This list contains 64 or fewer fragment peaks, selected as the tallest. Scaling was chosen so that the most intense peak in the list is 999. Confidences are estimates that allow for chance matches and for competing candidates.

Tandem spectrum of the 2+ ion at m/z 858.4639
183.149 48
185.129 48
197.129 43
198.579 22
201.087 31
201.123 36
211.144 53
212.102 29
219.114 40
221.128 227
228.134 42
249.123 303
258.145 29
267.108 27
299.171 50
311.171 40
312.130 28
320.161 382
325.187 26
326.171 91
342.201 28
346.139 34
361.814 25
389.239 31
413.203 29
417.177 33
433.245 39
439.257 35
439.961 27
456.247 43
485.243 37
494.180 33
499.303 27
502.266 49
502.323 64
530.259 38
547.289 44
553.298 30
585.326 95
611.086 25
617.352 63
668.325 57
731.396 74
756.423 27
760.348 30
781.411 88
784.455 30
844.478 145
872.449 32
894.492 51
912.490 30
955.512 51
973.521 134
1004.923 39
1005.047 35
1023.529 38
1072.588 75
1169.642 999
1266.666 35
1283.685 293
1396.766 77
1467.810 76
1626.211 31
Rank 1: TFALNPVELNDLIEK (firm, 99%)
PTMs: none; Molecular formula: C78H126N18O25; Share of listed intensity explained: 80%; Cleavages seen: 11 of 14; From protein: Heat shock protein homolog SSE2 (SSE2, P32590); Location: 539-553; Species: Saccharomyces cerevisiae; Measured neutral mass: 1714.913 Da; Residues the ladder does not order: T1-F2, I13-K15
Labelled peaks: {"185.129": "int AL", "197.129": "int PV", "212.102": "int NP", "219.114": "int FA", "221.128": "a(2)", "228.134": "int LN", "249.123": "b(2)", "258.145": "y(2)-H2O", "299.171": "int ALN", "311.171": "int NPV", "320.161": "b(3)", "325.187": "int LNP", "326.171": "int PVE", "342.201": "int VEL", "389.239": "y(3)", "433.245": "b(4)", "439.257": "int PVEL", "456.247": "int VELN", "502.323": "y(4)", "530.259": "b(5)-NH3", "547.289": "b(5)", "553.298": "int PVELN", "585.326": "y(10)^2+", "617.352": "y(5)", "668.325": "int PVELND", "731.396": "y(6)", "844.478": "y(7)", "872.449": "b(8)", "955.512": "y(8)-H2O", "973.521": "y(8)", "1072.588": "y(9)", "1169.642": "y(10)", "1266.666": "y(11)-NH3", "1283.685": "y(11)", "1396.766": "y(12)", "1467.810": "y(13)"}

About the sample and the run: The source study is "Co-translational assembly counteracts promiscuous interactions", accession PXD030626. Species: Saccharomyces cerevisiae. Recorded for this sample: material: affinity pull-down eluate. Enzyme: trypsin. Run on Orbitrap Fusion Lumos. These are deconvoluted peaks, so an ion of higher charge, the precursor included, can appear at its 1+ m/z.